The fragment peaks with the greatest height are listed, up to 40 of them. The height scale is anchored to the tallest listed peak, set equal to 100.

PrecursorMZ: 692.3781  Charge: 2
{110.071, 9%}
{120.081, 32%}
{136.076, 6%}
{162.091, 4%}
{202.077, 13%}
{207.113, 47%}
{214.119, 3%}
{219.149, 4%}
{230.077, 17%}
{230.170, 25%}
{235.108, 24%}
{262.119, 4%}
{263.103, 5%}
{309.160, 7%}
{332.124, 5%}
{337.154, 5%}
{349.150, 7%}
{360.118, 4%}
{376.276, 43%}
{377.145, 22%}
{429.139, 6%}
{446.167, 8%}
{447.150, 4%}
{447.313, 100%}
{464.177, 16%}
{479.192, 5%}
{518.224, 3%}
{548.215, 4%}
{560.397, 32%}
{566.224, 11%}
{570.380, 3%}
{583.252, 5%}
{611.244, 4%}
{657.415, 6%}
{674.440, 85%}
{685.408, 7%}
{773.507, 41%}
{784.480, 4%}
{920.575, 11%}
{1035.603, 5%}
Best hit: SFNDFVNIAK(+229.16), probability 99%
Modified residues: a TMT 6/10/11-plex tag on K10
Share of listed intensity explained: 85%
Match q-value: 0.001
Observed mass: 1382.742 Da
Stretches of unproven order: S1-F2
Matched peaks: immonium F at 120.081, a2 at 207.113, internal VN at 214.119, internal ND at 230.077, cleaved tag at 230.170, b2 at 235.108, internal FN at 262.119, internal DF at 263.103, b3-NH3 at 332.124, b3 at 349.150, y1 at 376.276, internal FND at 377.145, b4-H2O at 446.167, b4-NH3 at 447.150, y2 at 447.313, b4 at 464.177, y3 at 560.397, a5 at 583.252, b5 at 611.244, y4-NH3 at 657.415, y4 at 674.440, y5 at 773.507, y6 at 920.575, y7 at 1035.603

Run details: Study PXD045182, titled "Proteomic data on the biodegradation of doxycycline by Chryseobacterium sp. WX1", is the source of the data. This one is from Chryseobacterium sp. P567. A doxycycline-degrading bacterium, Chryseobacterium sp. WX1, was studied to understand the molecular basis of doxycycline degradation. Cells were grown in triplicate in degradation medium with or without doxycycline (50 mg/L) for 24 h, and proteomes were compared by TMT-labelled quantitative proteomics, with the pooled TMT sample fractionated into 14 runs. Sample conditions: strain: WX1; material: cells; time: 24 h; medium: doxycycline degradation medium. Digestion protease: trypsin. Mass spectrometer Orbitrap Exploris 480, fragmentation HCD.